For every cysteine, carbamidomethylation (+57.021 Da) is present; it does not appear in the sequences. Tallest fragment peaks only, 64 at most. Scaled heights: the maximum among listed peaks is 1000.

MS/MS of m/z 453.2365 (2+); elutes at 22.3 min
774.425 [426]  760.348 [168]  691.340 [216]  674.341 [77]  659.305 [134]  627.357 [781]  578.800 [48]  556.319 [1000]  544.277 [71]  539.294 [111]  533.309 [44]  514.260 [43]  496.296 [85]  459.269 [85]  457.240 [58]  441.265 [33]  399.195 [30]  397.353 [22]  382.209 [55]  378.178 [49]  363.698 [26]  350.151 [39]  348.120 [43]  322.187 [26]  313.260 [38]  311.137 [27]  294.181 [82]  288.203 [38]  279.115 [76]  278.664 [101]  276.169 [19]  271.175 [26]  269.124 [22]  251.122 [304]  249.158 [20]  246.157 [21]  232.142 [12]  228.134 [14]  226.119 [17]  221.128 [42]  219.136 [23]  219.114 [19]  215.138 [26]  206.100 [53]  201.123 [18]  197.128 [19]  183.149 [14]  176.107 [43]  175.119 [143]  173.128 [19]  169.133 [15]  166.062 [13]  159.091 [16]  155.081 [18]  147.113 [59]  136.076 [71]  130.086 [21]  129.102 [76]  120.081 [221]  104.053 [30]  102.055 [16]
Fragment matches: 175.119 y1; 288.203 y2; 459.269 y4; 556.319 y5; 278.664 y5++; 627.357 y6; 774.425 y7; 279.115 b2; 350.151 b3; 271.175 y2-NH3; 539.294 y5-NH3; 251.122 a2; 155.081 internal-PG; 219.114 internal-FA; 226.119 internal-APG; 228.134 internal-NL; 269.124 internal-PGN; 382.209 internal-PGNL; 104.053 imm. M; 120.081 imm. F
Interpretation: MFAPGNLR
Conf.: 0.99
Next best: nothing close
PTMs: none; Molecular formula: C40H64N12O10S; Monoisotopic mass: 904.4589 Da; Mass error: -0.5 ppm; Explained intensity: 65%; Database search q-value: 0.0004; Order not shown by the fragments: G5-N6

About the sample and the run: The material is from Chlamydomonas reinhardtii. Sample details: material: cells, membrane-enriched pellet; treatment: control (UV-B blocked); time: 16 h; medium: High Salt Medium. Enzymatic digestion was performed using trypsin. The mass spectrometer used for acquisition was Q Exactive HF.